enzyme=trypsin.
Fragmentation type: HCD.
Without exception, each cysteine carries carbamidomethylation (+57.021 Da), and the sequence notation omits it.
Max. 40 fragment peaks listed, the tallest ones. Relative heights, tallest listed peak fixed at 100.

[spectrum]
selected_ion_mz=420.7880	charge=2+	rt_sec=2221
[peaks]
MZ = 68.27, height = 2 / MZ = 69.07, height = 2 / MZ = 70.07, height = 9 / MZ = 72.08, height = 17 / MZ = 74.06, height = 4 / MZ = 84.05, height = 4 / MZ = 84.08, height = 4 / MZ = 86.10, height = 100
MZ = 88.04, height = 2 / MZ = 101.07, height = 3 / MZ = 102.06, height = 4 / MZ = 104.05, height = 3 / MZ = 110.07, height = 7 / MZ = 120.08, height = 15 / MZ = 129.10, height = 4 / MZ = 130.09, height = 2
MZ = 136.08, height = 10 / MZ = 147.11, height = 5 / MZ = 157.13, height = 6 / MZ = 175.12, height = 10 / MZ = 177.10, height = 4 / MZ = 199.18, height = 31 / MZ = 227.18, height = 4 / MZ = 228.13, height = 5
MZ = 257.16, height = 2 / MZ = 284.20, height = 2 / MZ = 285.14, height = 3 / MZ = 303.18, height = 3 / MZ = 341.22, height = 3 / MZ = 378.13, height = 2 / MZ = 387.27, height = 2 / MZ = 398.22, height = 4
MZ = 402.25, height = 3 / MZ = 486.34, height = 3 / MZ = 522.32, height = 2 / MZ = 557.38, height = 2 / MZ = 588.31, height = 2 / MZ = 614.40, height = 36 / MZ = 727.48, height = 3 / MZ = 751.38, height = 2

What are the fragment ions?
y1 at 175.12; y3 at 387.27; y4 at 486.34; y5 at 557.38; y6 at 614.40; y7 at 727.48; b2 at 227.18; b3 at 284.20; y2-NH3 at 257.16; a2 at 199.18; internal GAV at 228.13; internal IGAV at 341.22; imm. V at 72.08; imm. L/I at 86.10

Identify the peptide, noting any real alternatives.
LIGAVLVR
Probability: 99%

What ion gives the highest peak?
The identity of the m/z 86.10 peak is imm. L/I: the immonium ion of leucine or isoleucine.

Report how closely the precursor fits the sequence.
Referenced to the computed m/z of 420.7869, the error is +2.6 ppm.

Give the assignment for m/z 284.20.
The peak at m/z 284.20 comes from b3, that is, the first 3 residues (LIG), charge 1+.

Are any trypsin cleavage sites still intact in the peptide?
Zero missed sites.